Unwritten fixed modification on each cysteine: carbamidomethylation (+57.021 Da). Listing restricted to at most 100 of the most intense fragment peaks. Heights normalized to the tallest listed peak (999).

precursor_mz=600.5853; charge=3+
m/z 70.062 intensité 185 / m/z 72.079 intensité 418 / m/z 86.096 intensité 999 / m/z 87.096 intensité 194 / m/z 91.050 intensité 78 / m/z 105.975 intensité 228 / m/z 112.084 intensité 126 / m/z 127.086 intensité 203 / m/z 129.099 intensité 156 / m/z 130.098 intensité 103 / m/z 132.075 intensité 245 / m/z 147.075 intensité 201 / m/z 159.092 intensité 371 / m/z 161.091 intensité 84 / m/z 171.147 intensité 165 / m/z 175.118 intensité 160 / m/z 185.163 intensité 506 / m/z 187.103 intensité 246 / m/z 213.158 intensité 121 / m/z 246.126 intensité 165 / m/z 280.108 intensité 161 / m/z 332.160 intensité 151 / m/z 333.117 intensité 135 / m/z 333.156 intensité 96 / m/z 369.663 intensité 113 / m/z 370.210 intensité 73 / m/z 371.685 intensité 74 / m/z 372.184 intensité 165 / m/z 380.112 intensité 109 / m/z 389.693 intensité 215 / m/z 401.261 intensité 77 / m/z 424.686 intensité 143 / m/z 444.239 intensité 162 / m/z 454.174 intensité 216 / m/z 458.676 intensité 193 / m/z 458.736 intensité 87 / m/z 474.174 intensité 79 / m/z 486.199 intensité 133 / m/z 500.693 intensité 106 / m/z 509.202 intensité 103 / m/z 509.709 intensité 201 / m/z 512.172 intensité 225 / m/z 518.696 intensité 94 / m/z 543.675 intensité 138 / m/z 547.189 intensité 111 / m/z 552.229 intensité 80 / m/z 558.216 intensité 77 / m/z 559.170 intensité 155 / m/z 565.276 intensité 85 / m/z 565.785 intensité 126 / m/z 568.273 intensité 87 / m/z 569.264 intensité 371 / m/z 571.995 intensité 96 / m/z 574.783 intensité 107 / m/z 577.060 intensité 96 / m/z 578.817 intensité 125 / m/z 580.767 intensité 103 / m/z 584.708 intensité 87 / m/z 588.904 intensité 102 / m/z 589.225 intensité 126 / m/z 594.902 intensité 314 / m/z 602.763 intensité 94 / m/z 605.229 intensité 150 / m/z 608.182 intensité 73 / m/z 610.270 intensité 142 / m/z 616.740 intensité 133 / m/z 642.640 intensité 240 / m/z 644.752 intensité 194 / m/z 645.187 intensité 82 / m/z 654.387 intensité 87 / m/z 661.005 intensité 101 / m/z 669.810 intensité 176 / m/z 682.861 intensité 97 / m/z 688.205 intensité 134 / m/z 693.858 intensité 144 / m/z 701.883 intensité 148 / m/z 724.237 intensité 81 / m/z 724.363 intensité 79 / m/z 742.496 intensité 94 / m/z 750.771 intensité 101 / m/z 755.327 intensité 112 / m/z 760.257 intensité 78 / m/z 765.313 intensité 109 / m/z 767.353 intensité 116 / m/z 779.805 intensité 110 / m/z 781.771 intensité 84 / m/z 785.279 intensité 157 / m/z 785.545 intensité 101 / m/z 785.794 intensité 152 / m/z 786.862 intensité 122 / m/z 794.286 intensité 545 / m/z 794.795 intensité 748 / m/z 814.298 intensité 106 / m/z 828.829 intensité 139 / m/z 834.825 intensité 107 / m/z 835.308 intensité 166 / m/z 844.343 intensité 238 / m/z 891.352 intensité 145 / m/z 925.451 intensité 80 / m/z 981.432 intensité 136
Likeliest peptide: LVSWYDNEWGYSSR and a potassium ion in place of a proton (+37.956 Da), position not fixed by the fragments, outside chance, 25%; alternatively something unlisted, favoured, 75%
Fragment annotation: 72.079 imm V, 86.096 imm L/I, 159.092 imm W, 175.118 y1, 185.163 a2, 213.158 b2, 369.663 y6-NH3²⁺, 518.696 y8²⁺, 569.264 y5, 594.902 parent-NH3³⁺, 750.771 y11²⁺, 785.279 y12-H2O²⁺, 794.286 y12²⁺, 794.795 y12²⁺ iso1, 834.825 y13-H2O²⁺, 835.308 y13-NH3²⁺

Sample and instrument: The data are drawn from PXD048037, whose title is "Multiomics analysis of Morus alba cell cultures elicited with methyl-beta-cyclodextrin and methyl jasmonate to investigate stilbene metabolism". Sample organism: Morus alba. Conditions of this sample: material: suspension culture cells; extract: total protein, phenol extraction, tryptic digest. Protein cleavage by trypsin. Instrument and fragmentation method: 6550 iFunnel Q-TOF LC/MS, CID.